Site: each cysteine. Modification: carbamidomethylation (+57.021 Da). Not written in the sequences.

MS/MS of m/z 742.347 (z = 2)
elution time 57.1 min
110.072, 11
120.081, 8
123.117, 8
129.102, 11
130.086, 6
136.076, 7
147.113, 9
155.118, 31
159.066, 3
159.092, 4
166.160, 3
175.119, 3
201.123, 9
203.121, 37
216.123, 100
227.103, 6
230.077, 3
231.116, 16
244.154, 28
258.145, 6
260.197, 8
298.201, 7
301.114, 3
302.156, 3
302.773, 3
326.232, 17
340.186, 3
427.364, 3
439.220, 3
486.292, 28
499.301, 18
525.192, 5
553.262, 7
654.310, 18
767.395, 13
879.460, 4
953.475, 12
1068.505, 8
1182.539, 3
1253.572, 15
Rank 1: VMANDWLTNYEK
ID confidence: 0.99
Modified residues: none
Backbone bonds with an ion: 9 of 11
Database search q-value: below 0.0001
Species: Drosophila melanogaster
Measured neutral mass: 1482.679 Da
Order not shown by the fragments: V1-M2, Y10-E11
Fragment ions:
- y1-18, 129.102
- y1-17, 130.086
- imm. Y, 136.076
- y1, 147.113
- imm. W, 159.092
- a2, 203.121
- b2, 231.116
- y2-18, 258.145
- int AND, 301.114
- b3, 302.156
- y3, 439.220
- y4, 553.262
- y5, 654.310
- y6, 767.395
- y7, 953.475
- y8, 1068.505
- y9, 1182.539
- y10, 1253.572

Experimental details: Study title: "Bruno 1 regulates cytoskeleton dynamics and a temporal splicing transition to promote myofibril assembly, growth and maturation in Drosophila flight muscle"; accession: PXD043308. The sample was prepared from Drosophila melanogaster. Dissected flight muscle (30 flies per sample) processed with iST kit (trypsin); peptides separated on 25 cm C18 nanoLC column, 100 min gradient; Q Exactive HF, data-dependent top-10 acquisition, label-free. Sample conditions: material: flight muscle. enzyme=trypsin. Fragmentation by HCD; spectra measured on Q Exactive HF.